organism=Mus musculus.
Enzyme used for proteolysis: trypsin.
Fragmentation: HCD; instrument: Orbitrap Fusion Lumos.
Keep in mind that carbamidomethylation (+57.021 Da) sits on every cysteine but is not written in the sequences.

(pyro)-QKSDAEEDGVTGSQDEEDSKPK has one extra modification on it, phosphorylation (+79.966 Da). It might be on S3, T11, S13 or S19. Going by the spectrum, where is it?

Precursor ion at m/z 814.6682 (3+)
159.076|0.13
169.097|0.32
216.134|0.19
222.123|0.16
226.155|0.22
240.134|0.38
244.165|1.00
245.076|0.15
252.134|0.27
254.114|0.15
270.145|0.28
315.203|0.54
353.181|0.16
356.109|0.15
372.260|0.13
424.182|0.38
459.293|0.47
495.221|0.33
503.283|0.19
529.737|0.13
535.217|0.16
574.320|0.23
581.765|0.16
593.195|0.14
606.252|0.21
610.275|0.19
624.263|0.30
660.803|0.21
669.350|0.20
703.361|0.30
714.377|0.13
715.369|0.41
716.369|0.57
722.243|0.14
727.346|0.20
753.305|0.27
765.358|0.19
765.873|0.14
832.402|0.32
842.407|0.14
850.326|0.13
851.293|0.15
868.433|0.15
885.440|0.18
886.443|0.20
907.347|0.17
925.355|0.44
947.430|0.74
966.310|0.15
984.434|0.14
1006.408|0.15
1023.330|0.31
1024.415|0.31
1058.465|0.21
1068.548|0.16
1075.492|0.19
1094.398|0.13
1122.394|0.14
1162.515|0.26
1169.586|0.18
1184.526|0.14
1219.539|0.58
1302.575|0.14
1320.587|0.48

The modification is on S3: (pyro)-QKS(ph)DAEEDGVTGSQDEEDSKPK. A fit to y12(2+) at 660.803, b9 at 1023.330 and y12 at 1320.587 is obtained with S3 and not with T11. The assignment to S3 agrees with b9 at 1023.330, y11 at 1219.539 and y12 at 1320.587, while the assignment to S13 does not. Looking at y8 at 947.430, y11 at 1219.539 and y12 at 1320.587, the match is with S3, not with S19.

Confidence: very high, 99%
Matched peaks:
m/z 159.076: internal-TG
m/z 216.134: internal-SK
m/z 222.123: b2-H2O
m/z 226.155: y2-H2O
m/z 240.134: b2
m/z 244.165: y2
m/z 245.076: internal-ED
m/z 372.260: y3
m/z 424.182: b4-H3PO4
m/z 459.293: y4
m/z 495.221: b5-H3PO4
m/z 529.737: y9-NH3(2+)
m/z 574.320: y5
m/z 581.765: y10(2+)
m/z 593.195: b5
m/z 610.275: y11(2+)
m/z 624.263: b6-H3PO4
m/z 660.803: y12(2+)
m/z 703.361: y6
m/z 722.243: b6
m/z 753.305: b7-H3PO4
m/z 832.402: y7
m/z 851.293: b7
m/z 925.355: b9-H3PO4
m/z 947.430: y8
m/z 966.310: b8
m/z 1023.330: b9
m/z 1024.415: b10-H3PO4
m/z 1058.465: y9-NH3
m/z 1075.492: y9
m/z 1094.398: a10
m/z 1122.394: b10
m/z 1162.515: y10
m/z 1219.539: y11
m/z 1302.575: y12-H2O
m/z 1320.587: y12